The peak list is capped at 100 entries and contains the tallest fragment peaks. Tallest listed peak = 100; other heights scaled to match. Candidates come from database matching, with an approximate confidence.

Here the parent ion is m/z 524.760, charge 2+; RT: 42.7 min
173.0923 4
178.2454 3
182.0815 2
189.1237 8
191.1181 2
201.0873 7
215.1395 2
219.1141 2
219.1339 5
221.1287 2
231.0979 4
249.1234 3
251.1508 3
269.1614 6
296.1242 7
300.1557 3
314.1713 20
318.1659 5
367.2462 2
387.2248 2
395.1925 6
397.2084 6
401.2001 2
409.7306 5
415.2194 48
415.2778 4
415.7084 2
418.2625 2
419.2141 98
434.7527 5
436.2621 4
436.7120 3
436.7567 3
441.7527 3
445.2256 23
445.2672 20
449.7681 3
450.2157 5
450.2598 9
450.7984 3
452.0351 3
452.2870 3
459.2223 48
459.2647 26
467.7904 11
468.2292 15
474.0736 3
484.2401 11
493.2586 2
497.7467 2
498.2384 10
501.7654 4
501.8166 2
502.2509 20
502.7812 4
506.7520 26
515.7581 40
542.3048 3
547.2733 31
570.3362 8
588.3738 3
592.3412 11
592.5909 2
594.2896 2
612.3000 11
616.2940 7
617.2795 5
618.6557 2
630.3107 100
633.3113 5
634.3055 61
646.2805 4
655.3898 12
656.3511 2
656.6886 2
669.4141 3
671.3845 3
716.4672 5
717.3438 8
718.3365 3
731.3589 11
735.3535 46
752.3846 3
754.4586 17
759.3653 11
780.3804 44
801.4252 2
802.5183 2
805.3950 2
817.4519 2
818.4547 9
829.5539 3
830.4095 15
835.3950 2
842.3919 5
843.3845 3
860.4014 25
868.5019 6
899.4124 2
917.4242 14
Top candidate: AEITSQTEGL (very high, 99%)
Formula: C43H73N11O19
Theoretical neutral mass: 1047.5084 Da
Explained intensity: 55%
Bond coverage: 8 of 9
Taxon: Homo sapiens
Order taken from the database: A1-E2
Fragment matches:
173.0923	a2
189.1237	y2
201.0873	b2
215.1395	int. IT
231.0979	int. TE
300.1557	y3-H2O
314.1713	b3
318.1659	y3
387.2248	a4
397.2084	b4-H2O
401.2001	y4-H2O
415.2194	b4
419.2141	y4
484.2401	b5-H2O
502.2509	b5
515.7581	precursor-H2O++
547.2733	y5
612.3000	b6-H2O
616.2940	y6-H2O
617.2795	y6-NH3
630.3107	b6
634.3055	y6
717.3438	y7-H2O
731.3589	b7
735.3535	y7
842.3919	b8-H2O
860.4014	b8
899.4124	b9-H2O
917.4242	b9
Probable second peptide in the scan: GRTNLIVNY, charge 2, m/z 525.29; its peaks: y1 182.0815, y2 296.1242, y3 395.1925, b5 542.3048, b6 655.3898, b7 754.4586, b8 868.5019

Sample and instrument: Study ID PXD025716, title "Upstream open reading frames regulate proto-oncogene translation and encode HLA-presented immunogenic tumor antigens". The sample was prepared from Homo sapiens. Conditions of this sample: material: CD34-enriched hematopoietic progenitor cells from mobilized blood; clinical group: benign (no hematological malignancy); extract: HLA class I peptides (W6/32 immunoaffinity); method: nano-LC-MS/MS, Orbitrap Fusion Lumos, CID, positive. Protease digestion: not performed. The technique used to fragment the peptides was CID.